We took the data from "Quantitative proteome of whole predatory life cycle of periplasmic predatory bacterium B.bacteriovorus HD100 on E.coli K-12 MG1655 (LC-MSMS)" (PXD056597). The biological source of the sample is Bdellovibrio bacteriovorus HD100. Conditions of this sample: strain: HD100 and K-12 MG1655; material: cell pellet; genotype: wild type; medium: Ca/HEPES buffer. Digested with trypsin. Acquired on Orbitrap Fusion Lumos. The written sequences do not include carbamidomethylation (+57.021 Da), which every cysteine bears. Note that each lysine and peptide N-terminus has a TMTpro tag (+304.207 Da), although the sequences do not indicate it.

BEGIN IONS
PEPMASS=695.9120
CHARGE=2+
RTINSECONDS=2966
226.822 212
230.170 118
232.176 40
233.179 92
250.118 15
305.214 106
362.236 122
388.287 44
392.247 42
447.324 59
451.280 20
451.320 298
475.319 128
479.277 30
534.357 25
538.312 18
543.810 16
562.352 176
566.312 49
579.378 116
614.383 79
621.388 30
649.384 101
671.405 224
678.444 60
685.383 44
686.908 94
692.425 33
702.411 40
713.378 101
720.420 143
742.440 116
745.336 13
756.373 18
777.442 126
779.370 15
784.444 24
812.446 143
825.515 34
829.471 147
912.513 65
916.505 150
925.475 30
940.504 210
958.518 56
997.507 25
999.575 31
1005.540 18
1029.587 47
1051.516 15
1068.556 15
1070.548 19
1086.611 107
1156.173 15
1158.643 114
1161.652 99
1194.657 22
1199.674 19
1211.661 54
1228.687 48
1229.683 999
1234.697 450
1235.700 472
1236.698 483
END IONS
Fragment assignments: y1 +K = 451.320, y2 +Y = 614.383, y3 +G = 671.405, y4 +A = 742.440, y5 +S = 829.471, y6 +S = 916.505, y7 +L = 1029.587, b1 +G = 362.236, b2 +L = 475.319, b3 +S = 562.352, b4 +S = 649.384, b5 +A = 720.420, b6 +G = 777.442, b7 +Y = 940.504, y5-NH3 = 812.446, b5-H2O = 702.411, a2 = 447.324, a3 = 534.357, a4 = 621.388, a5 = 692.425, a7 = 912.513, p-H2O++ = 686.908, whole tag = 305.214
Suggested sequence: GLSSAGYK, very strong, 99%
Mass error: -1.3 ppm; Backbone bonds with an ion: 7 of 7; Taxon: Bdellovibrio bacteriovorus; Measured neutral mass: 1389.809 Da; Order not fixed by the main ion series: none